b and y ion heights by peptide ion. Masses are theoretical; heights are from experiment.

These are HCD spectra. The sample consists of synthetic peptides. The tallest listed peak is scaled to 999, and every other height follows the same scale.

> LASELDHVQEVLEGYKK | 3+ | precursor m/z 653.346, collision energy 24
147.113 40 y1
185.128 240 b2
272.160 30 b3
369.213 20 y6++
401.203 20 b4
495.293 30 y4
547.298 20 y9++
561.775 50 b10++
611.309 40 b11++
624.335 50 y5
665.362 40 y11++
667.851 20 b12++
722.875 50 y12++
737.419 50 y6
779.417 90 y13++
843.938 100 y14++
865.441 20 b8
887.455 999 y15++
922.973 310 y16++
965.530 20 y8
1093.589 30 y9
1221.611 20 b11

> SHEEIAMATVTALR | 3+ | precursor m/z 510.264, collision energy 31
175.119 180 y1
225.098 120 b2
230.648 10 y4++
280.182 20 y5++
288.203 60 y2
334.156 40 b6++
354.141 60 b3
359.240 180 y3
366.224 10 y7++
399.676 30 b7++
435.195 30 b8++
460.288 999 y4
483.183 170 b4
485.719 50 b9++
559.356 400 y5
588.326 20 y11++
596.267 210 b5
660.404 410 y6
667.305 649 b6
731.441 250 y7
798.345 220 b7
862.482 50 y8
869.382 130 b8
970.430 50 b9

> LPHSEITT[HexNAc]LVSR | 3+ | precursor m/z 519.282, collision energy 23
175.119 80 y1
211.144 450 b2
262.151 340 y2
348.203 979 b3
361.219 999 y3
389.708 110 b7++
435.235 300 b4
440.243 70 y6++
474.303 549 y4
564.278 519 b5
778.430 270 y5

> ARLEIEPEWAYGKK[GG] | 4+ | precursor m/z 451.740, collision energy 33
228.146 50 b2
235.640 20 b4++
261.156 120 y1
341.230 50 b3
356.703 10 b6++
389.251 200 y2
446.272 240 y3
470.272 999 b4
546.777 100 y8++
583.356 559 b5
609.336 240 y4
680.373 190 y5
712.399 250 b6
866.452 170 y6
938.494 20 b8
995.495 50 y7

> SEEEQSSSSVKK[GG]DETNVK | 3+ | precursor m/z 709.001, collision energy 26
147.113 20 y1
217.082 410 b2
346.124 150 b3
461.272 30 y4
474.243 30 y7++
475.167 110 b4
538.291 50 y8++
587.825 40 y9++
590.314 30 y5
603.226 40 b5
674.857 70 y11++
718.373 210 y12++
761.889 549 y13++
768.345 30 b13++
825.918 410 y14++
890.440 569 y15++
947.479 50 y7
954.961 999 y16++